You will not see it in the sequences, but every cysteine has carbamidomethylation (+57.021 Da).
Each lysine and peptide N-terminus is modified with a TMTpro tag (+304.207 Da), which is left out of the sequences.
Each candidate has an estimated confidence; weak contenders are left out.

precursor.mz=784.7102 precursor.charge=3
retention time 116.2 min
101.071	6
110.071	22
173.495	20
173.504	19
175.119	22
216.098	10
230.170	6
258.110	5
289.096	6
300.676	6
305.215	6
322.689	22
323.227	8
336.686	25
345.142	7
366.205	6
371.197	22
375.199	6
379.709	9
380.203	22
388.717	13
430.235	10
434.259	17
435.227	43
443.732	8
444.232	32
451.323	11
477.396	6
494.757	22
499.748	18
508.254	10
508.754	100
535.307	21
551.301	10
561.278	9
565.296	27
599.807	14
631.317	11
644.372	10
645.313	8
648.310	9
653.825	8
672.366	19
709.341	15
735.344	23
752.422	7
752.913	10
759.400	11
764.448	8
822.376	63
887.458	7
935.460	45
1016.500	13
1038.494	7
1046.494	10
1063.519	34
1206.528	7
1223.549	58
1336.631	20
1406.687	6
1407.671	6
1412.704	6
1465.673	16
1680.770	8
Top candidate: ETHSQELCQLSSSWAER, 99%
Calculated monoisotopic mass: 2351.1137 Da; Mass error: -2.1 ppm; Share of listed intensity explained: 75%; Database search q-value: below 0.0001; Observed mass: 2351.109 Da; Stretches of unproven order: A15-E16
Fragment assignments: 508.754 b6²⁺, 822.376 y7, 1223.549 y10, 935.460 y8, 435.227 b5-H2O²⁺, 1063.519 y9, 444.232 b5²⁺, 565.296 b7²⁺, 336.686 b3²⁺, 735.344 y6, 380.203 b4²⁺, 175.119 y1, 371.197 b4-H2O²⁺, 110.071 immonium H, 535.307 b2, 1336.631 y11, 672.366 b3, 499.748 b6-H2O²⁺, 434.259 b1, 1465.673 y12, 709.341 b9²⁺, 1016.500 b6, 759.400 b4, 644.372 a3, 216.098 internal SQ, 1046.494 y9-NH3, 561.278 y4, 648.310 y5, 1680.770 y14, 645.313 b8²⁺, 345.142 internal SQE, 887.458 b5, 1206.528 y10-NH3, 305.215 tag ion, 289.096 internal CQ, 101.071 immonium Q, 375.199 y3, 258.110 internal QE

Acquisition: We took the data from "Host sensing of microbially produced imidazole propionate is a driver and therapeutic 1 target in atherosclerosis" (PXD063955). Sample: Mus musculus. Digestion enzyme: trypsin. Fragmentation by HCD; spectra measured on Orbitrap Fusion.